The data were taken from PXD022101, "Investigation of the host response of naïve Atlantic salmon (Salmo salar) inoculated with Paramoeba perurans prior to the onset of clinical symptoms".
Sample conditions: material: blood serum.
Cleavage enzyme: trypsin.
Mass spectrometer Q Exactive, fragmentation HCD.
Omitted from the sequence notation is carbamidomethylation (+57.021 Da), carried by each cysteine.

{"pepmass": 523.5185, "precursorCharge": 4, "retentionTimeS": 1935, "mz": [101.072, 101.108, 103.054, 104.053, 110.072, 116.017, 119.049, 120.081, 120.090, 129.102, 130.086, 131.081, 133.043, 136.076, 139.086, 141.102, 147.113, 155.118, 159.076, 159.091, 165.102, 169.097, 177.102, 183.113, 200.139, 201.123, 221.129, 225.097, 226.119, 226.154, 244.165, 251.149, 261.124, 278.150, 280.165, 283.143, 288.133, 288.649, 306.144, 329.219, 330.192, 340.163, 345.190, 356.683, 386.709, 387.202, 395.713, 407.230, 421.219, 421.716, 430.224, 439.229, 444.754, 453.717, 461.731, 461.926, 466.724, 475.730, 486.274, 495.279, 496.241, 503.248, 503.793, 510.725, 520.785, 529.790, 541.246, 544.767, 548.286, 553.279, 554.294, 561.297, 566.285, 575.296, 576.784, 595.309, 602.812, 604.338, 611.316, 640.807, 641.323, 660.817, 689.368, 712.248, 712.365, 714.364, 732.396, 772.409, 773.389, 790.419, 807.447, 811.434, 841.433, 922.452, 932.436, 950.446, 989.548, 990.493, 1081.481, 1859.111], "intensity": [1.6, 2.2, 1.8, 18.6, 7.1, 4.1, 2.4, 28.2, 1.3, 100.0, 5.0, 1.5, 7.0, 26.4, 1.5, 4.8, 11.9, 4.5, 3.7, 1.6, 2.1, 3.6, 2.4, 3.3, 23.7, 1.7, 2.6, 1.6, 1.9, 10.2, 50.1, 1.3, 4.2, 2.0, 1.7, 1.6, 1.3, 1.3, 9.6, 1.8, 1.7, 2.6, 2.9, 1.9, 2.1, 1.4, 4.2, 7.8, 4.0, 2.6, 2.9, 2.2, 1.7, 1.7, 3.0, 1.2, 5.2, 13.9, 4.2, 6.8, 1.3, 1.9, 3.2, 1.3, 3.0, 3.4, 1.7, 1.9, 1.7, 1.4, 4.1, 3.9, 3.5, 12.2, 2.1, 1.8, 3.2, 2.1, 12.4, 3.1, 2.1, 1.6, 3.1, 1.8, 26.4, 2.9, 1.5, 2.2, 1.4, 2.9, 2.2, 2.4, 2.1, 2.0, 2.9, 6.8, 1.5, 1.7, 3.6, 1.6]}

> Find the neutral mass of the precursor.
It comes to 2090.045 Da, via (m/z − 1.00728) × 4.

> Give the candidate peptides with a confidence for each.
{"AKPAGNVHLTCMVTGFYPK": 0.99}

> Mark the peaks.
{"imm(K)": 101.108, "imm(M)": 104.053, "imm(H)": 110.072, "imm(F)": 120.081, "y1-H2O": 129.102, "y1-NH3": 130.086, "int(TG-CO)": 131.081, "imm(C(cam))": 133.043, "imm(Y)": 136.076, "int(PA-CO)": 141.102, "y1": 147.113, "int(TG)": 159.076, "int(PA)": 169.097, "b2-NH3": 183.113, "b2": 200.139, "int(VT)": 201.123, "int(PAG)": 226.119, "y2-H2O": 226.154, "y2": 244.165, "int(HL)": 251.149, "int(YP)": 261.124, "b3-NH3": 280.165, "int(TGF-H2O)": 288.133, "int(TGF)": 306.144, "int(PAGN)": 340.163, "y6++": 356.683, "y3": 407.230, "int(PAGNV)": 439.229, "b9++": 444.754, "b10-H2O++": 486.274, "b10++": 495.279, "y4": 554.294, "b11-H2O++": 566.285, "b11++": 575.296, "y5": 611.316, "b12++": 640.807, "y6": 712.365, "y7": 811.434, "b10": 989.548}

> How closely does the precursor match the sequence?
The error is +0.4 ppm relative to the theoretical m/z of 523.5183.

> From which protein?
MHC class I antigen (Sasa-ZBA, D0UGE1), residues 222 to 240.

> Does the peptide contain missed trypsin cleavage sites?
The peptide contains none.